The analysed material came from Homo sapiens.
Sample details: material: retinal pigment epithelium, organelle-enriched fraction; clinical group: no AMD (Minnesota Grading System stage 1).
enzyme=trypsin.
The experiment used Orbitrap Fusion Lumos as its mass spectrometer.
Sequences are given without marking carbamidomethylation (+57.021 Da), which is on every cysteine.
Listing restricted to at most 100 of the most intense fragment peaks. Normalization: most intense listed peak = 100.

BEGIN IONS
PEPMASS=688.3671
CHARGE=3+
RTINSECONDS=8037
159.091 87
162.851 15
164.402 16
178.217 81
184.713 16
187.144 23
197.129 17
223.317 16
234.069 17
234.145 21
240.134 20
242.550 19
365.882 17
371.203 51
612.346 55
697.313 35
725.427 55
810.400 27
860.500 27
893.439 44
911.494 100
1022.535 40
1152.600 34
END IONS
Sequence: [Glu->pyro-Glu]-EKDNIDITLQWLIQHSK
Probability correct: 0.50
Measured neutral mass: 2062.079 Da
Ion assignments: 159.091 is imm. W; 234.145 is y2; 240.134 is b2; 371.203 is y3; 612.346 is y5; 697.313 is b6; 725.427 is y6; 810.400 is b7; 893.439 is b8-H2O; 1022.535 is y8-NH3; 1152.600 is b10